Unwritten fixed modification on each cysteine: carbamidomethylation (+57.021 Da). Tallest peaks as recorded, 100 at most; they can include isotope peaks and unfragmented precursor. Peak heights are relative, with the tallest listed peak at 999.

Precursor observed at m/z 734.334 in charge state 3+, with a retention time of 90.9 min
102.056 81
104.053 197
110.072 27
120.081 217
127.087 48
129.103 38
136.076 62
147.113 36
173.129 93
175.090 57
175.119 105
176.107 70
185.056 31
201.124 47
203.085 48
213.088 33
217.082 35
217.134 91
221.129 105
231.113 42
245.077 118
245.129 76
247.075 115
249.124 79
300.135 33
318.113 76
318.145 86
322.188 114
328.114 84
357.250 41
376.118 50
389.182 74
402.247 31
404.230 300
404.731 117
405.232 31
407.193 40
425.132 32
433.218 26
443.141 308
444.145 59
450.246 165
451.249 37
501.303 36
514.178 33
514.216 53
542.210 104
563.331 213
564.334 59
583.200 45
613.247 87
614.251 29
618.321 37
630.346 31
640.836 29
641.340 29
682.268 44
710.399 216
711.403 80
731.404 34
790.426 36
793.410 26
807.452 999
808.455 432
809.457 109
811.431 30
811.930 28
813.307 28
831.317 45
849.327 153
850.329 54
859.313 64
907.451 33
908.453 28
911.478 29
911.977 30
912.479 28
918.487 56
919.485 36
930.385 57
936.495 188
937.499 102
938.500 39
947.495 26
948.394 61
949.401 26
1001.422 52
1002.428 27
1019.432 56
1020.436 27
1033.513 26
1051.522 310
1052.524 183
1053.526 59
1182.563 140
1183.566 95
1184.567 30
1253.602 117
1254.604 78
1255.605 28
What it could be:
1) FTSAPDDDVAMDEPFLQFR (high, 99%)
Elemental formula: C98H141N23O33S
Matched intensity: 85%
Cleavages seen: 13 of 18
Residues whose order the peaks leave open: F1-T2, S3-A4, P5-D8
Ion assignments: [(102.06, "imm. E"), (104.05, "imm. M"), (120.08, "imm. F"), (175.09, "int. AM-28"), (175.12, "y1"), (203.09, "int. AM"), (213.09, "int. PD"), (217.08, "int. DE-28"), (217.13, "int. PF-28"), (221.13, "a2"), (231.11, "b2-18"), (245.08, "int. DE"), (245.13, "int. PF"), (247.08, "int. MD"), (249.12, "b2"), (318.11, "int. AMD"), (318.15, "b3-18"), (322.19, "y2"), (328.11, "int. PDD"), (376.12, "int. MDE"), (389.18, "b4-18"), (404.23, "y6^2"), (404.73, "y6^2 isotope"), (405.23, "y6^2 2nd isotope"), (407.19, "b4"), (433.22, "y3-17"), (443.14, "int. PDDD"), (444.15, "int. PDDD isotope"), (450.25, "y3"), (451.25, "y3 isotope"), (542.21, "int. PDDDV"), (563.33, "y4"), (564.33, "y4 isotope"), (613.25, "int. PDDDVA"), (614.25, "int. PDDDVA isotope"), (710.40, "y5"), (711.40, "y5 isotope"), (790.43, "y6-17"), (807.45, "y6"), (808.46, "y6 isotope"), (809.46, "y6 2nd isotope"), (831.32, "b8-18"), (849.33, "b8"), (850.33, "b8 isotope"), (918.49, "y7-18"), (919.49, "y7-18 isotope"), (930.39, "b9-18"), (936.50, "y7"), (937.50, "y7 isotope"), (938.50, "y7 2nd isotope"), (948.39, "b9"), (949.40, "b9 isotope"), (1001.42, "b10-18"), (1002.43, "b10-18 isotope"), (1019.43, "b10"), (1020.44, "b10 isotope"), (1033.51, "y8-18"), (1051.52, "y8"), (1052.52, "y8 isotope"), (1053.53, "y8 2nd isotope"), (1182.56, "y9"), (1183.57, "y9 isotope"), (1184.57, "y9 2nd isotope"), (1253.60, "y10"), (1254.60, "y10 isotope"), (1255.61, "y10 2nd isotope")]

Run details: organism=Homo sapiens. Conditions of this sample: material: bladder tissue; method: LC-MS/MS, Q Exactive HF. Proteins were digested with trypsin. Fragmentation used: HCD.